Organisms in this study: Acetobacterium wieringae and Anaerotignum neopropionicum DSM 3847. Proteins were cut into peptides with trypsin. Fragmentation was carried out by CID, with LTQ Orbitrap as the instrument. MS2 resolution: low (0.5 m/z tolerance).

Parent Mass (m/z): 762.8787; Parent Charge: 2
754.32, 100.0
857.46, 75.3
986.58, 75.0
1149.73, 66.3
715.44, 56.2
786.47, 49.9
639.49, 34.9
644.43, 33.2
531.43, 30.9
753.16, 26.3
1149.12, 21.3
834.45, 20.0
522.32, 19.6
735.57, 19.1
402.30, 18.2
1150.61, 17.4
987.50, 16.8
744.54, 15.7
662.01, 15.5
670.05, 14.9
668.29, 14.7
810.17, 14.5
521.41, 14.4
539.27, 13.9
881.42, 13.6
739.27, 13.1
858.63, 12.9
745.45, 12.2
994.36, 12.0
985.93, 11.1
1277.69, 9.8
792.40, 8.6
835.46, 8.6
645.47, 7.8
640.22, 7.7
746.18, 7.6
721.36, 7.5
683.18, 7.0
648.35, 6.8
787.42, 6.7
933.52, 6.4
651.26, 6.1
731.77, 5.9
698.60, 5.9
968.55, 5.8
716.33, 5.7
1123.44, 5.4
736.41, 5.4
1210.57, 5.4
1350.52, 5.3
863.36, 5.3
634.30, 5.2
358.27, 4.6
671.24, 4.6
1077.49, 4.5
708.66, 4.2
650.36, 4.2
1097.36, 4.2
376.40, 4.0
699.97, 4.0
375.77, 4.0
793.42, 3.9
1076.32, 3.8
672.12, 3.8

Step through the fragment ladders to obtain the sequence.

With m/z 762.8787 and charge 2+, the precursor has a neutral mass of 1523.743 Da.

Start at 19.018 (water plus a proton) and follow the y series from the C-terminus:
y? 402.30: +383.28 = an open gap
y? 531.43: +129.13 = E
y? 644.43: +113.00 = L/I
y? 715.44: +71.01 = A
y? 786.47: +71.03 = A
y? 857.46: +70.99 = A
y? 986.58: +129.12 = E
y? 1149.73: +163.15 = Y
y? 1277.69: +127.96 = K/Q
Spacing between the final y ion and MH+: 247.06 = possibly C(+57.02) + S

b series read N-terminus first; origin at a proton (1.007):
b? 539.27: +538.26 = an open gap
b? 668.29: +129.02 = E
b? 739.27: +70.98 = A
b? 881.42: +142.15 = a gap consistent with A + A
b? 994.36: +112.94 = L/I
b? 1123.44: +129.08 = E
Difference between MH+ less water and the last b ion: 383.30 = an open gap

Putting the steps together: [247.06](K/Q)YEAAALE[383.28]. This is not a full sequence. L stands for leucine or isoleucine, which have the same mass.

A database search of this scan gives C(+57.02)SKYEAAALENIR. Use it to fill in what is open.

The gap of 247.06 is C(+57.02)S, calculated 247.063.
The gap of 383.28 is NIR, calculated 383.228.
Whole peptide: calculated 1523.740 Da, measured 1523.743.

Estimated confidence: high, 99%
Identified fragments:
y3 402.30
b4-NH3 522.32
y4 531.43
b4 539.27
y11 2+ 639.49
a5 640.22
y5 644.43
y5 isotope 645.47
b5-H2O 650.36
b5-NH3 651.26
b5 668.29
y6 715.44
y6 isotope 716.33
b6-H2O 721.36
b6 739.27
p-H2O 2+ 754.32
y7 786.47
y7 isotope 787.42
b7-H2O 792.40
y8 857.46
y8 isotope 858.63
b8-H2O 863.36
b8 881.42
y9-H2O 968.55
y9 986.58
y9 isotope 987.50
b9 994.36
b10 1123.44
y10 1149.73
y10 isotope 1150.61
y11 1277.69